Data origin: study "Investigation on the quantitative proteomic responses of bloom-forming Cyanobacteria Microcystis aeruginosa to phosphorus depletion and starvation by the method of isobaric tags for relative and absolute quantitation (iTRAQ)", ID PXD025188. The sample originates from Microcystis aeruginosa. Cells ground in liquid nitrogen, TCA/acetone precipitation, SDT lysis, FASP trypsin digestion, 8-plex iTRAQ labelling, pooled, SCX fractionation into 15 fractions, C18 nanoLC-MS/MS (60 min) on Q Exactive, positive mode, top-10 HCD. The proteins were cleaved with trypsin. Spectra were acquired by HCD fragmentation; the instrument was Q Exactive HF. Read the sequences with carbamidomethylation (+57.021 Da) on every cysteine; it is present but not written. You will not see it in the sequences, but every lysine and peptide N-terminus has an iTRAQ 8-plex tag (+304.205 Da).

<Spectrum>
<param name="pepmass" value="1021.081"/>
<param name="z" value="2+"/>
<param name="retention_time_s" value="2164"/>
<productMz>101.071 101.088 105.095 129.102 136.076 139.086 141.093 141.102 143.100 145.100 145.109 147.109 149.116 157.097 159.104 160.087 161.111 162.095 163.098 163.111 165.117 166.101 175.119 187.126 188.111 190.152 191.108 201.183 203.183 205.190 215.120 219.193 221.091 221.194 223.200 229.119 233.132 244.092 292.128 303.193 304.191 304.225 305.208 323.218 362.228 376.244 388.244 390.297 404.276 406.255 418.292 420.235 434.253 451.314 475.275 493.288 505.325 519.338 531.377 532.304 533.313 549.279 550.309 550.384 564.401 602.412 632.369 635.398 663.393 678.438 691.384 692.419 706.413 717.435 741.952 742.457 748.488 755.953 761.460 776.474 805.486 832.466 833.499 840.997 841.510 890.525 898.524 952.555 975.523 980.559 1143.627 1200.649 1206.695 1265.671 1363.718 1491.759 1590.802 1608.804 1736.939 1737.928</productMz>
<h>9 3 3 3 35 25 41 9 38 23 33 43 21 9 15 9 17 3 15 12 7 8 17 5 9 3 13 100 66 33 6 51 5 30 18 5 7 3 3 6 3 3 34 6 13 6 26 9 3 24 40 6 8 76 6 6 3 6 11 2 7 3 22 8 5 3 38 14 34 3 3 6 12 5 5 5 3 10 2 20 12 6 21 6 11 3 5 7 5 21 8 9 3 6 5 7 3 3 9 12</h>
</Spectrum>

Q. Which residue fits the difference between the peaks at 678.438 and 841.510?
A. Spacing 163.072 -> tyrosine (Y), residue mass 163.063.

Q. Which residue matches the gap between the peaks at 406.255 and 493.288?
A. The gap is 87.033, which matches serine (S), residue mass 87.032.

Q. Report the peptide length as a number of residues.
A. It contains 13 residues.

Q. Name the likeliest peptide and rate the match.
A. TSGLLGFYGYQVK [0.99]

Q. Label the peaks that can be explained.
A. 451.31 (y1) | 550.38 (y2) | 678.44 (y3) | 841.51 (y4) | 898.52 (y5) | 1265.67 (y8) | 406.26 (b1) | 493.29 (b2) | 550.31 (b3) | 663.39 (b4) | 776.47 (b5) | 833.50 (b6) | 980.56 (b7) | 1143.63 (b8) | 1200.65 (b9) | 1363.72 (b10) | 1491.76 (b11) | 475.28 (b2-H2O) | 532.30 (b3-H2O) | 635.40 (a4) | 101.07 (immonium Q) | 136.08 (immonium Y) | 305.21 (intact tag)

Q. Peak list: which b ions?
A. b1, b2, b3, b4, b5, b6, b7, b8, b9, b10 and b11.

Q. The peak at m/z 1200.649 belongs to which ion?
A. m/z 1200.649 is labelled b9, which refers to the first 9 residues (TSGLLGFYG), charge 1+.

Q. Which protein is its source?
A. Dynamin N-terminal domain-containing protein (MAE_23950, B0JH65), residues 327 to 339.

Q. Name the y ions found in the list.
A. y1, y2, y3, y4, y5 and y8.